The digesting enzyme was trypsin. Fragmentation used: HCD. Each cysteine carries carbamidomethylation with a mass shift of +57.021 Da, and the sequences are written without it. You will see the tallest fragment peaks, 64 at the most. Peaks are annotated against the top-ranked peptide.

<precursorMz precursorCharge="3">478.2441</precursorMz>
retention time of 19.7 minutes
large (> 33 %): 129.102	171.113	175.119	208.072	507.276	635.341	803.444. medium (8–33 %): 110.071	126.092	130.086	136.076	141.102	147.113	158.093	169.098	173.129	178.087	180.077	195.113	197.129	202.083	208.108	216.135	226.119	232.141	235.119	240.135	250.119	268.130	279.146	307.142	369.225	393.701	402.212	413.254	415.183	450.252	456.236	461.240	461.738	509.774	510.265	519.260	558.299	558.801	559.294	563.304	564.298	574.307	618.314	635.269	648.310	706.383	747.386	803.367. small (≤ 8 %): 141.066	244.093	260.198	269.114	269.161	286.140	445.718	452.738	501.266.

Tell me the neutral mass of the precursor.
First m/z − 1.00728, then × 3: 1431.710 Da.

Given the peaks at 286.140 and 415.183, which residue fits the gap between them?
For a gap of 129.043, the match is glutamate (E), with residue mass 129.043.

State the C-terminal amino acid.
R, arginine.

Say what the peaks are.
175.119 = y1; 507.276 = y4; 402.212 = y7++; 574.307 = y10++; 415.183 = b3; 509.774 = y9++; 268.130 = b2-H2O; 307.142 = b5-NH3++; 158.093 = y1-NH3; 393.701 = y7-NH3++; 450.252 = y3; 269.114 = b2-NH3; 501.266 = y9-NH3++; 286.140 = b2

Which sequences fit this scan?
{"(+42.01)-DKESKPAQGQFR": "99%"}